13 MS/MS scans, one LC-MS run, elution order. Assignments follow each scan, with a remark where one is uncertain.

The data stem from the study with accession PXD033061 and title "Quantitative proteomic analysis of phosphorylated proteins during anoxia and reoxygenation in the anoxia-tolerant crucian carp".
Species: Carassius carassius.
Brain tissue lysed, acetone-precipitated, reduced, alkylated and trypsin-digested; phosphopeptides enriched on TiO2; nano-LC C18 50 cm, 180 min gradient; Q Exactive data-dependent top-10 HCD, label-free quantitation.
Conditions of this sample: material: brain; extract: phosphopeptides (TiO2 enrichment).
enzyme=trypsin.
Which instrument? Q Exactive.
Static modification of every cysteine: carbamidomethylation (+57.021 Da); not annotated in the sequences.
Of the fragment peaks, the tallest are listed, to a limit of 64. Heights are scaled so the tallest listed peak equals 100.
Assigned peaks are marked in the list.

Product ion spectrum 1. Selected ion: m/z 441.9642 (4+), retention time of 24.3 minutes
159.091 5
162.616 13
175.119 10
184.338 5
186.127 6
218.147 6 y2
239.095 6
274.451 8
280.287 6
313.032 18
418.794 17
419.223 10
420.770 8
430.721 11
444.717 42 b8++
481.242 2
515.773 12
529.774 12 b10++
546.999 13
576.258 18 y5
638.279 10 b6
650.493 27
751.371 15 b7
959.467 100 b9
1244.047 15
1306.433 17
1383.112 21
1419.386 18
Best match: GVHDTQIHAVMDENAK
Estimated confidence: 0.90
Runners-up: none
Error: +0.9 ppm | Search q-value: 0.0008 | Protein match: Semaphorin-1A (si:ch211-113g11.6, A0A6P6R251)

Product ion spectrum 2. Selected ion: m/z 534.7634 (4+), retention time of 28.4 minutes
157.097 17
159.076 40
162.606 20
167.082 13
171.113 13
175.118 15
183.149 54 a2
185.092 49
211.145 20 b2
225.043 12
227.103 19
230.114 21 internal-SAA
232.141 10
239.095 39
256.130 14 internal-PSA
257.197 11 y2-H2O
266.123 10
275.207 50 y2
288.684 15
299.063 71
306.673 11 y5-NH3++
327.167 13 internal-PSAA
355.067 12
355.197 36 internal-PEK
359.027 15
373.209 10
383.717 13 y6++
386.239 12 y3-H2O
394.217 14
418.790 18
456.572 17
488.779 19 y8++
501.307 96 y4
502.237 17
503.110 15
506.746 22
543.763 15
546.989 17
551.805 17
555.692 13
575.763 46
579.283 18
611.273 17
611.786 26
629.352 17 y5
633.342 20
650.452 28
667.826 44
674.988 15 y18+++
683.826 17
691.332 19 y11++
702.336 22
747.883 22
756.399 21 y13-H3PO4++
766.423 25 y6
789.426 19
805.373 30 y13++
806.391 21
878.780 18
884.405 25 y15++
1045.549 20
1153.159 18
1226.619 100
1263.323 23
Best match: LPSAASPMHTS(ph)PLHQPEKK
Estimated confidence: 0.80
Runners-up: LPSAASPMHT(ph)SPLHQPEKK, probability 0.15
The doubt is over which residue is modified.
Protein match: Mediator of DNA damage checkpoint protein 1-like (LOC113107329, A0A6P6PVJ1)

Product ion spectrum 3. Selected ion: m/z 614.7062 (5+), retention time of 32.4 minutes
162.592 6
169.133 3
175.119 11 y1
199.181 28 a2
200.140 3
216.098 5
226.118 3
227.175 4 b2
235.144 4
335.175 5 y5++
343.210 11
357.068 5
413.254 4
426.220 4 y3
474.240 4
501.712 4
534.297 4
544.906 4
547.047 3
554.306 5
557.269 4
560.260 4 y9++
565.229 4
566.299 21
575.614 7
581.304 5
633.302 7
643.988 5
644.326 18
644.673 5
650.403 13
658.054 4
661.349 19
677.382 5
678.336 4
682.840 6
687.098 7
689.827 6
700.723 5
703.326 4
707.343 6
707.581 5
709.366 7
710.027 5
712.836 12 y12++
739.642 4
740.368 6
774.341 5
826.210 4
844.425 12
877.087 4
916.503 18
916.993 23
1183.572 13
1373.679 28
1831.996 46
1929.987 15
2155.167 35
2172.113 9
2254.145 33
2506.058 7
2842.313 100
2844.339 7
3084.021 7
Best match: LLSQVVRPQETARS(ph)PAHSFTDDKHNR
Estimated confidence: 0.40
Runners-up: LLS(ph)QVVRPQETARSPAHSFTDDKHNR, probability 0.40; LLSQVVRPQET(ph)ARSPAHSFTDDKHNR, probability 0.05
The doubt is over which residue is modified.
Protein match: Zinc finger CCCH domain-containing protein 13-like isoform X1 (LOC113105321, A0A6P6PPA1)

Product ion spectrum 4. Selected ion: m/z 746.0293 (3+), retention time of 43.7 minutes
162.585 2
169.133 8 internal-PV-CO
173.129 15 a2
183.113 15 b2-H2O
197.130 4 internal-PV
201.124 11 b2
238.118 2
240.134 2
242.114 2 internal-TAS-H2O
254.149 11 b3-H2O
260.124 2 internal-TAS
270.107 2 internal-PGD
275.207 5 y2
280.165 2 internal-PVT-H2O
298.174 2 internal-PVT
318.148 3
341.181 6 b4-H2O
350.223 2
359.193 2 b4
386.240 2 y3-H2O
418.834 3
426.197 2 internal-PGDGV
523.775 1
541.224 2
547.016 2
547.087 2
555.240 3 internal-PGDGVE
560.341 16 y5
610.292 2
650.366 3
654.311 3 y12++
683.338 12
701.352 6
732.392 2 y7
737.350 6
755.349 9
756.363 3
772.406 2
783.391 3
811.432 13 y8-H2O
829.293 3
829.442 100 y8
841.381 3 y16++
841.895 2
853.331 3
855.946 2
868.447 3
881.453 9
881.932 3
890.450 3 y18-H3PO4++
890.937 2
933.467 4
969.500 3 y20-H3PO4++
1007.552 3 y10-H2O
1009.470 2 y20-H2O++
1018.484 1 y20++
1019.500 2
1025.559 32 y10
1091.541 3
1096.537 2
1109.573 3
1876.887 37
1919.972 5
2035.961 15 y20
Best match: VTASPVTSGETT(ph)PVPGDGVEKK
Estimated confidence: 0.60
Runners-up: VTASPVTSGET(ph)TPVPGDGVEKK, probability 0.20; anything else, probability 0.20
The doubt is over which residue is modified.

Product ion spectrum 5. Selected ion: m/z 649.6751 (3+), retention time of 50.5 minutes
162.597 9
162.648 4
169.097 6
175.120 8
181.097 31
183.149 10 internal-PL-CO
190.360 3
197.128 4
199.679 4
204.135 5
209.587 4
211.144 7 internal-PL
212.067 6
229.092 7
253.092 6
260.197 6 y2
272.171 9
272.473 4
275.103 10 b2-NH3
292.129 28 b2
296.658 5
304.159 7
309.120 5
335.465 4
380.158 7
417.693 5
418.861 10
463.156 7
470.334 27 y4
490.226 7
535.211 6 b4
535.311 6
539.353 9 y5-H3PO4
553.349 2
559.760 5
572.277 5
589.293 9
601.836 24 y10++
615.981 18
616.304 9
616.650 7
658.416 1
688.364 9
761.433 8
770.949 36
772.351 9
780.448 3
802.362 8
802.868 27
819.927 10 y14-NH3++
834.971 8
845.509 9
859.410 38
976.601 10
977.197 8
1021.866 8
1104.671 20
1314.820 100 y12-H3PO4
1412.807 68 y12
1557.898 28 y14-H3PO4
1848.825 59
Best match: YQQDPLPSRPKS(ph)PLLK
Estimated confidence: 0.85
Runners-up: anything else, probability 0.15
Error: +0.4 ppm

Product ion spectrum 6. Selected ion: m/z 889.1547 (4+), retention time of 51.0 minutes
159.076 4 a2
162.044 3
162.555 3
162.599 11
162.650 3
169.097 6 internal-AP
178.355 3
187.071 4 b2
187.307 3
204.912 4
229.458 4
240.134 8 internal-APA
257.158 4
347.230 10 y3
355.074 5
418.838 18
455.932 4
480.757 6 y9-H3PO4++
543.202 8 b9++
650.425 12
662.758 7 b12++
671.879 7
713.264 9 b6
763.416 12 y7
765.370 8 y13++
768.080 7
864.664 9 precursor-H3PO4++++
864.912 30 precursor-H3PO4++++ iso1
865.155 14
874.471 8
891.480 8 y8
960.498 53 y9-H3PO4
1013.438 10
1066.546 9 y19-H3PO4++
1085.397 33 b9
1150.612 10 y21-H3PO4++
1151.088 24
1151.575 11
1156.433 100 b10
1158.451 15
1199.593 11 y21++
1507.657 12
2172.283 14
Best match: DACTHQNEEAPALSQKEDITEKS(ph)QSTEVSIK
Estimated confidence: 0.85
Runners-up: anything else, probability 0.15
Error: -0.8 ppm | Protein match: Uncharacterized protein LOC113116427 (LOC113116427, A0A6P6R3P4)

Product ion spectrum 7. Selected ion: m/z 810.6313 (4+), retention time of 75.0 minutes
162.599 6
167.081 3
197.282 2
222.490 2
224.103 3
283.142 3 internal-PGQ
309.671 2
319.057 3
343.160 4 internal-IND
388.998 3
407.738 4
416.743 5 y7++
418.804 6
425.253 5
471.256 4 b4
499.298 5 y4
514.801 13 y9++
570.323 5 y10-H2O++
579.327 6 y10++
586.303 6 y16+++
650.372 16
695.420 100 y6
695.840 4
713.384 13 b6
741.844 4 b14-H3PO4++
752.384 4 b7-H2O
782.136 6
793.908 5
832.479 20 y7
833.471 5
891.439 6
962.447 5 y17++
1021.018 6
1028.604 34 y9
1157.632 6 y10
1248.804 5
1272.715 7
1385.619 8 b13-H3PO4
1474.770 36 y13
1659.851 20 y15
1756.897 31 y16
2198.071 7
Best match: KINDLEGGQM(ox)DVS(ph)PGQTTDEPVHPVNIPR
Estimated confidence: 0.90
Runners-up: none
Error: -0.1 ppm | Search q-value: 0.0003 | Protein match: Unconventional myosin-Va (LOC113118553, A0A6P6RCU3)

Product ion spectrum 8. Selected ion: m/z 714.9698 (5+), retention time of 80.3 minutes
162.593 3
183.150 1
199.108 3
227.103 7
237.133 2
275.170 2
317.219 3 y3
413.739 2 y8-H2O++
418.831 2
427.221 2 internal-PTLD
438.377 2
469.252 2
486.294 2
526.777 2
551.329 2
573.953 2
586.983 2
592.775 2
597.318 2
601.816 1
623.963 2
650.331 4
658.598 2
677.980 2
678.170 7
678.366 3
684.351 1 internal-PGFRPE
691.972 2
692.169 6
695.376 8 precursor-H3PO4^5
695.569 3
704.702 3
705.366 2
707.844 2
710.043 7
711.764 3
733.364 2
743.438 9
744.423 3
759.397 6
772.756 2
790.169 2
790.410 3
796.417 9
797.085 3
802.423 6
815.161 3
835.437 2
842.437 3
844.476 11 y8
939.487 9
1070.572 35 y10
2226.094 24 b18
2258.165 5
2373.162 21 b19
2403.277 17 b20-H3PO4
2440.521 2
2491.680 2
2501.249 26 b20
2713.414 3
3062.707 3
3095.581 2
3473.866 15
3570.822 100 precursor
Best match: DRLPGFRPERPRS(ph)PNQIEFKPETPTLDAVK
Estimated confidence: 0.60
Runners-up: anything else, probability 0.40

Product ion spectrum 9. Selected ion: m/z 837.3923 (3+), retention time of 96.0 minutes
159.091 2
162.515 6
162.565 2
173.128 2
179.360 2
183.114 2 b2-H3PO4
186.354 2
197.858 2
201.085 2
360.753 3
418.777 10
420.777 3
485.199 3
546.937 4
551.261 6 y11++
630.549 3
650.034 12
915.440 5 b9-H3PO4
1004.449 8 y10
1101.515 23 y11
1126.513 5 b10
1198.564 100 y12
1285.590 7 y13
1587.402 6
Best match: S(ph)LSKSDSDLLVSPPGEEETGLGGR
Estimated confidence: 0.40
Runners-up: SLSKS(ph)DSDLLVSPPGEEETGLGGR, probability 0.15; SLSKSDS(ph)DLLVSPPGEEETGLGGR, probability 0.15; SLS(ph)KSDSDLLVSPPGEEETGLGGR, probability 0.15
The doubt is over which residue is modified.

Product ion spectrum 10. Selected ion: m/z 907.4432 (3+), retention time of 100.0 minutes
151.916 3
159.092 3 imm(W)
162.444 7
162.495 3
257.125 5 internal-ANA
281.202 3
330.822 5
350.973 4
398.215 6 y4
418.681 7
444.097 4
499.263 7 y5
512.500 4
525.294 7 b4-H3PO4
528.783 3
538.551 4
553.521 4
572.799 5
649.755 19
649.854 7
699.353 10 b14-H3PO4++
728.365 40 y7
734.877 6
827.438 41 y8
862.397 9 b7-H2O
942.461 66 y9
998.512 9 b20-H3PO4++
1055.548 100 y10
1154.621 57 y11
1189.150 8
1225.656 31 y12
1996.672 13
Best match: WRS(ph)LGSLSQGSANAAVLDVTQTGGHK
Estimated confidence: 0.60
Runners-up: WRSLGS(ph)LSQGSANAAVLDVTQTGGHK, probability 0.10; WRSLGSLSQGS(ph)ANAAVLDVTQTGGHK, probability 0.10; WRSLGSLS(ph)QGSANAAVLDVTQTGGHK, probability 0.10
The doubt is over which residue is modified.

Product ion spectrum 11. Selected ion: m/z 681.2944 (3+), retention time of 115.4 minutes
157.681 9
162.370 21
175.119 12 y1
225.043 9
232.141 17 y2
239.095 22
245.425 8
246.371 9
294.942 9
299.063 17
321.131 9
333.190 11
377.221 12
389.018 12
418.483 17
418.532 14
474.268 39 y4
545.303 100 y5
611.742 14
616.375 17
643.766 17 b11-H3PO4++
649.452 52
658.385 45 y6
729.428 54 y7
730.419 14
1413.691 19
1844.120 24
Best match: S(ph)M(ox)DELNHDFQALALEGR
Estimated confidence: 0.90
Runners-up: none
Error: +0.1 ppm | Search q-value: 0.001

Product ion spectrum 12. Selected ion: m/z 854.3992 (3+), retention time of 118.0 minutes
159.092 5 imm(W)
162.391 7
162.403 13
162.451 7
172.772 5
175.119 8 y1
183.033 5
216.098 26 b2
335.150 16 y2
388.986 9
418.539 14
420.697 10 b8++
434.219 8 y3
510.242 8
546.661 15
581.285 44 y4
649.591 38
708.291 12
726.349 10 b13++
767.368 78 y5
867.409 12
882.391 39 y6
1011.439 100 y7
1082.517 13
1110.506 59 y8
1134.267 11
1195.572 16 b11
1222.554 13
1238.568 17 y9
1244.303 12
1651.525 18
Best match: SQLEGHSTQNLQQVEDWFVCR
Estimated confidence: 0.99
Runners-up: none
Error: -0.3 ppm | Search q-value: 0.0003 | Protein match: Neurofilament medium polypeptide-like (LOC113064186, A0A6P6M1L2)

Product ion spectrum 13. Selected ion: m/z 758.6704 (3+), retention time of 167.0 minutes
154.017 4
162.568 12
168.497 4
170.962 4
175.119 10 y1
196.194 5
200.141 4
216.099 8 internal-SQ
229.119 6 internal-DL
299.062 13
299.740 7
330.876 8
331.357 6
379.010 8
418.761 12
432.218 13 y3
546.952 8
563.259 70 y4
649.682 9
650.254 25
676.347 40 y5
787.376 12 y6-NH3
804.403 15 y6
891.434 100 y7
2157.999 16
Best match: AS(ph)STGDTDLLDNLSQLMQER
Estimated confidence: 0.30
Runners-up: ASS(ph)TGDTDLLDNLSQLMQER, probability 0.25; ASST(ph)GDTDLLDNLSQLMQER, probability 0.15; ASSTGDT(ph)DLLDNLSQLMQER, probability 0.15
The doubt is over which residue is modified.
Protein match: non-specific serine/threonine protein kinase (ttbk2b, A0A6P6RN00)